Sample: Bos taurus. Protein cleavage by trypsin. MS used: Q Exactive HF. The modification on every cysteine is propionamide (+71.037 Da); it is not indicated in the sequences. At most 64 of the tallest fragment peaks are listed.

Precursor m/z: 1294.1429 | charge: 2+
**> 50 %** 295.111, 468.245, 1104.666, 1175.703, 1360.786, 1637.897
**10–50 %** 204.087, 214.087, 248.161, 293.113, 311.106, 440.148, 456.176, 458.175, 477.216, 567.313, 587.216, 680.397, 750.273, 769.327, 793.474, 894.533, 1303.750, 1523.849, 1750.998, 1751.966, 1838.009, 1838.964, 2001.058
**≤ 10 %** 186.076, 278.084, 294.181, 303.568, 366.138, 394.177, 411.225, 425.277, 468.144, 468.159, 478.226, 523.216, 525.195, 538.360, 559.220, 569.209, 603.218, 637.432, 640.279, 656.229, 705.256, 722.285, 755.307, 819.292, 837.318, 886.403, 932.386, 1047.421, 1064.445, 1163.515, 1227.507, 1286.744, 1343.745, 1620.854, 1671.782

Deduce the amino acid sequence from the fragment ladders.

A neutral mass of 2586.271 Da follows from the precursor at m/z 1294.1429 with charge 2+.

y ladder, read from the C-terminal end, beginning with water plus a proton (19.018):
y2 248.161: +229.143 = maybe K + T; order not shown
y3 411.225: +163.064 = Y
y4 468.245: +57.020 = G
y5 567.313: +99.068 = V
y6 680.397: +113.084 = L/I
y7 793.474: +113.077 = L/I
y8 894.533: +101.059 = T
y10 1104.666: +210.133 = maybe L/I + P; order not shown
y11 1175.703: +71.037 = A
y12 1303.750: +128.047 = Q
y13 1360.786: +57.036 = G
y14 1523.849: +163.063 = Y
y15 1637.897: +114.048 = N
y17 1838.009: +200.112 = maybe L/I + S, or T + V; order not shown
y18 2001.058: +163.049 = Y
What remains between the final y ion and the whole peptide (MH+)? 586.22 = a stretch that the mass alone does not identify

Reading the b ions from the N-terminus, with a proton (1.007) as the start:
b2 295.111: +294.104 = maybe F + M(+15.99), or M + Y; order not shown
b3 458.175: +163.064 = Y
b4 587.216: +129.041 = E
b5 750.273: +163.057 = Y
b6 837.318: +87.045 = S
b8 1064.445: +227.127 = maybe A + R, or L/I + N, or Q + V; order not shown
b9 1227.507: +163.062 = Y

Joining the ladders at b 837.318 and y 1637.897: 113.07 = L/I

Partial sequence: [gap 294.104]YEYSLNYGQA[gap 210.133]TLLVGY[gap 229.143]. I and L are not distinguished.

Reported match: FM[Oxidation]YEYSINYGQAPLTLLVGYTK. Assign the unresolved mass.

- FM[Oxidation]: calculated 294.104, observed 294.104
- PL: calculated 210.137, observed 210.133
- TK: calculated 229.143, observed 229.143
Its calculated mass is 2586.272 Da, and the precursor gives 2586.271.

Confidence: 0.99
Fragment ions:
ion	m/z
y2	248.161
int. YE	293.113
b2	295.111
int. M[Oxidation]Y	311.106
b3-CH4SO	394.177
y3	411.225
int. PLTL	425.277
int. M[Oxidation]YE	440.148
int. YEY	456.176
b3	458.175
y4	468.245
b4-CH4SO	523.216
int. PLTLL	538.360
a4	559.220
y5	567.313
b4-H2O	569.209
b4	587.216
int. PLTLLV	637.432
y6	680.397
a5	722.285
b5	750.273
y7	793.474
b6-H2O	819.292
b6	837.318
b7-CH4SO	886.403
y8	894.533
b7-H2O	932.386
b8-NH3	1047.421
b8	1064.445
y10	1104.666
y11	1175.703
b9	1227.507
y12-NH3	1286.744
y12	1303.750
y13-NH3	1343.745
y13	1360.786
y14	1523.849
y15-NH3	1620.854
y15	1637.897
y17	1838.009
y18	2001.058